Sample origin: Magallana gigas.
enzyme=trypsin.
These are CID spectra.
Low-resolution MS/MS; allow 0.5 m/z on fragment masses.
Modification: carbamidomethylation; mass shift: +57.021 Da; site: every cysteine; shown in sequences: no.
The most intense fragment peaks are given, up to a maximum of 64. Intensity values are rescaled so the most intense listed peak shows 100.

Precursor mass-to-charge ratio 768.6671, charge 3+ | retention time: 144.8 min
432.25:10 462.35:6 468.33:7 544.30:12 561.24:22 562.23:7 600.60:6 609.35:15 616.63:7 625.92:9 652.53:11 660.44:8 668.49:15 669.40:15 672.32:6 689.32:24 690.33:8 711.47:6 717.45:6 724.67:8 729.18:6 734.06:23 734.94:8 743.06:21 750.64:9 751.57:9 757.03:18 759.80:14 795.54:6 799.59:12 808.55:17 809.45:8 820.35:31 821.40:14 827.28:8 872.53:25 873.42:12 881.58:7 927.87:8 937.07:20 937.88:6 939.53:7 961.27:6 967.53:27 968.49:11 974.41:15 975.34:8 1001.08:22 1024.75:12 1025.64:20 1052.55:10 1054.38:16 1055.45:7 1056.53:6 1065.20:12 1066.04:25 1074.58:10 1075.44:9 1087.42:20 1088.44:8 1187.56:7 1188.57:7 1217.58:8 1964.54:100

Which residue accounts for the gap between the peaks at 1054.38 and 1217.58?
Spacing 163.20 -> tyrosine (Y), residue mass 163.06.

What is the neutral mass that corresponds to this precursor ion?
The neutral mass is 2302.979 Da, from (m/z − 1.00728) × 3.

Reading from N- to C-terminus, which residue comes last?
R, arginine.

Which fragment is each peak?
432.25 y3, 561.24 y4, 689.32 y5, 820.35 y6, 1054.38 y8, 1217.58 y9, 609.35 y9^2+, 827.28 b8, 974.41 b9, 1087.42 b10, 625.92 b11^2+, 669.40 b12^2+, 743.06 b13^2+, 808.55 b14^2+, 872.53 b15^2+, 937.07 b16^2+, 1001.08 b17^2+, 672.32 y5-NH3, 660.44 b12-H2O^2+, 734.06 b13-H2O^2+, 799.59 b14-H2O^2+, 927.87 b16-H2O^2+, 544.30 b10^2+ or y4-NH3, 967.53 y7 or y16-NH3^2+, 562.23 y4 M+1, 690.33 y5 M+1, 821.40 y6 M+1, 975.34 b9 M+1, 1055.45 y8 M+1, 1088.44 b10 M+1

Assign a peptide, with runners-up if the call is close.
THDADATDFIYSFMQEQER (99%)

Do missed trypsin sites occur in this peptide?
It has none.

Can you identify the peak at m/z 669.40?
Peak m/z 669.40 -> b12^2+: the first 12 residues (THDADATDFIYS), charge 2+.

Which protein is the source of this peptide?
Uncharacterized protein (A0A8W8LZ51), residues 249 to 267 (other genes whose proteins hold it: 3).

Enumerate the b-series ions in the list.
b8, b9, b10, b11, b12, b13, b14, b15, b16 and b17.